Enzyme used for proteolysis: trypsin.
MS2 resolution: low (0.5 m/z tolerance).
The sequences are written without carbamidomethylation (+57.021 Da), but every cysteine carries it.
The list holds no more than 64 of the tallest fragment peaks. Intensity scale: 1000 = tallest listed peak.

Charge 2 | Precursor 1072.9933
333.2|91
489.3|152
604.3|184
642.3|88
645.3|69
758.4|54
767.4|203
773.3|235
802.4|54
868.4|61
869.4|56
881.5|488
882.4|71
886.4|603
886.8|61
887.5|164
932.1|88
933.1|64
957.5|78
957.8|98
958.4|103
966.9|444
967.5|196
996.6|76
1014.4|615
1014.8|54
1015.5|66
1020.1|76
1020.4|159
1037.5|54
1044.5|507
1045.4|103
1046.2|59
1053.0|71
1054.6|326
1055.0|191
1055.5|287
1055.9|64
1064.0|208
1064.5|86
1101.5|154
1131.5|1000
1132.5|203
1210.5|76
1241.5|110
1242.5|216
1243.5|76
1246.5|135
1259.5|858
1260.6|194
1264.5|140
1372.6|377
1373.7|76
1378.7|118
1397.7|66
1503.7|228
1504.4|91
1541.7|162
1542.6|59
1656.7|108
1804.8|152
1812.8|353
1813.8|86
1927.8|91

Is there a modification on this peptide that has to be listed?
No.

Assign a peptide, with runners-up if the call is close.
- VIQGDEMIQSYNYDGVDAK, 99%

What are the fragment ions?
333.2,y3
489.3,y5
604.3,y6
642.3,b6
767.4,y7
773.3,b7
868.4,b8-18
881.5,y8
882.4,y8 isotope
886.4,b8
966.9,y17^2+
996.6,b9-18
1014.4,b9
1044.5,y9
1045.4,y9 isotope
1064.0,precursor-18^2+
1101.5,b10
1131.5,y10
1132.5,y10 isotope
1241.5,y11-18
1242.5,y11-17
1243.5,y11-17 isotope
1246.5,b11-18
1259.5,y11
1260.6,y11 isotope
1264.5,b11
1372.6,y12
1373.7,y12 isotope
1378.7,b12
1503.7,y13
1541.7,b13
1542.6,b13 isotope
1656.7,b14
1804.8,y16
1812.8,b16
1813.8,b16 isotope
1927.8,b17

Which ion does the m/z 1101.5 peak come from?
The identity of the m/z 1101.5 peak is b10: the first 10 residues (VIQGDEMIQS), charge 1+.